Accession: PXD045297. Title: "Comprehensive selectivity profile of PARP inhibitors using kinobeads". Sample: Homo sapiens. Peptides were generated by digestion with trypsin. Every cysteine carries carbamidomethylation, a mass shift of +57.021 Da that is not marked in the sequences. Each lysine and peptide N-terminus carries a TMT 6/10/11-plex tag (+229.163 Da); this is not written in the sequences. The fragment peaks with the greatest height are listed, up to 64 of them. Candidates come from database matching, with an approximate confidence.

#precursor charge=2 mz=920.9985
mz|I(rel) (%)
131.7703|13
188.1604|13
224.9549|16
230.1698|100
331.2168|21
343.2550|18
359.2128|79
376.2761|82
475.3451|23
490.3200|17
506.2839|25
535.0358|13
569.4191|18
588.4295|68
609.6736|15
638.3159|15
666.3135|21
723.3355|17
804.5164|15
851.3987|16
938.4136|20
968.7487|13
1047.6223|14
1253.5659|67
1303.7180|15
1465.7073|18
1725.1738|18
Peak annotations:
376.2761,y(1)
475.3451,y(2)
588.4295,y(3)
804.5164,y(5)
1047.6223,y(8)
359.2128,b(1)
506.2839,b(2)
666.3135,b(3)
723.3355,b(4)
851.3987,b(6)
938.4136,b(7)
1253.5659,b(10)
1465.7073,b(12)
331.2168,a(1)
638.3159,a(3)
230.1698,tag ion
Best candidate: EFCGAGSVTDLVK [high]
Mods: only the fixed ones
Formula: C75[13C]8H135N17[15N]2O25S
Calculated monoisotopic mass: 1839.9806 Da
Intensity explained: 78%
Bonds covered: 11 of 12
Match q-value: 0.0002
Source protein: Misshapen-like kinase 1 (MINK1, Q8N4C8)
Cleavage: one end was not made by the enzyme
Residues whose order the peaks leave open: T9-D10